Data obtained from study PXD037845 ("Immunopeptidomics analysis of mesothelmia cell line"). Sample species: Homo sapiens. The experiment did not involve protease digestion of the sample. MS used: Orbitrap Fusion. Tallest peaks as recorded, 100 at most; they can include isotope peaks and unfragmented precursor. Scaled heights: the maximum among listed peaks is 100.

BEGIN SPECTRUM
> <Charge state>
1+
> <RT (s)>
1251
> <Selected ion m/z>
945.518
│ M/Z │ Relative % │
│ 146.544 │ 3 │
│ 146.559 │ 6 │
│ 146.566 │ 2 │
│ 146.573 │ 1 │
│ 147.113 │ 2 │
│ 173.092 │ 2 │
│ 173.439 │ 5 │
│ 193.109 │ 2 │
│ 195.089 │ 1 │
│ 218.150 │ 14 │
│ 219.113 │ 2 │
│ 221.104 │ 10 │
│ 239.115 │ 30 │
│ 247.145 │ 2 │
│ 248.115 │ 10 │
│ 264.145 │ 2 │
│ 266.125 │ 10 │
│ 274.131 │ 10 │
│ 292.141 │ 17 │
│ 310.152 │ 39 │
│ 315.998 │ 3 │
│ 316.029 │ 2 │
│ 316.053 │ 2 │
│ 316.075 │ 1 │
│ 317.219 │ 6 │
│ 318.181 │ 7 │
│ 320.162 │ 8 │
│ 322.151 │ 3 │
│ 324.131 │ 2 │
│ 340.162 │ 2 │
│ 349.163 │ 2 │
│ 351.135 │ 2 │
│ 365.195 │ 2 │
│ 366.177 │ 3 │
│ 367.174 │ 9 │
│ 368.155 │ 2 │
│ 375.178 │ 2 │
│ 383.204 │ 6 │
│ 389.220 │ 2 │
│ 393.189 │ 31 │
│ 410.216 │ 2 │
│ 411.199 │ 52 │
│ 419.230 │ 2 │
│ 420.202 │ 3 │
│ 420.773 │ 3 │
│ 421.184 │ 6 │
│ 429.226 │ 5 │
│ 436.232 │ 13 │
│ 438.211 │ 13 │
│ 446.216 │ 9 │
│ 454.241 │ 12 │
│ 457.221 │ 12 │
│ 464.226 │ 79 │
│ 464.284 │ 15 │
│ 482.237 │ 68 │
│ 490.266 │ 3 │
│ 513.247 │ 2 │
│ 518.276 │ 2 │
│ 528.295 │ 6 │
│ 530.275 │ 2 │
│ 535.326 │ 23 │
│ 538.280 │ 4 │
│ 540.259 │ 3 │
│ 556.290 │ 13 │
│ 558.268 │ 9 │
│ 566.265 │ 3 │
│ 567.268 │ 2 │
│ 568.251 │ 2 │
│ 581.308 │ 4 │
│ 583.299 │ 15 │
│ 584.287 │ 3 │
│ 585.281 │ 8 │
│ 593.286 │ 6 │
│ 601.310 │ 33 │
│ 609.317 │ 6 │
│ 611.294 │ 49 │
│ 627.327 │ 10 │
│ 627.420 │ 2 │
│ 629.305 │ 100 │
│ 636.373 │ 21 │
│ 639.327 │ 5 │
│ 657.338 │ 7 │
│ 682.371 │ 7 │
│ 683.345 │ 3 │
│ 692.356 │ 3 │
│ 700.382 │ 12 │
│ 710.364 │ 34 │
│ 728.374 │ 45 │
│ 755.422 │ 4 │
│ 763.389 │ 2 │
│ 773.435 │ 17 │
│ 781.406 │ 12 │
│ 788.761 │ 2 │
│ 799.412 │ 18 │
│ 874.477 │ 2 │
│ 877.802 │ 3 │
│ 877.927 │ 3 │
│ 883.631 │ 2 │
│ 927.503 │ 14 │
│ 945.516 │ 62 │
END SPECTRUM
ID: ATHTAFVAK
Confidence in the match: 99%
Modifications: none
Elemental formula: C43H68N12O12
Theoretical neutral mass: 944.5080 Da
Bonds covered: 8 of 8
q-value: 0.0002
Protein: Lamina-associated polypeptide 2, isoform alpha (TMPO, P42166)
Position in protein: 583-591
Organism: Homo sapiens
Measured neutral mass: 944.511 Da
Order not fixed by the main ion series: none
Fragment ions: y1 at 147.113; b2 at 173.092; y2 at 218.150; int(AF) at 219.113; int(TH-H2O) at 221.104; int(TH) at 239.115; int(FV) at 247.145; b3 at 310.152; y3 at 317.219; int(AFV) at 318.181; int(TAF) at 320.162; int(THT-H2O) at 322.151; int(THT) at 340.162; a4 at 383.204; int(AFVA) at 389.220; b4-H2O at 393.189; b4 at 411.199; int(TAFV) at 419.230; a5 at 454.241; int(HTAF) at 457.221; b5-H2O at 464.226; y4 at 464.284; b5 at 482.237; y5 at 535.326; a6 at 601.310; b6-H2O at 611.294; b6 at 629.305; y6 at 636.373; a7 at 700.382; b7-H2O at 710.364; b7 at 728.374; y7-H2O at 755.422; y7 at 773.435; b8-H2O at 781.406; b8 at 799.412; y8 at 874.477; parent-H2O at 927.503; parent at 945.516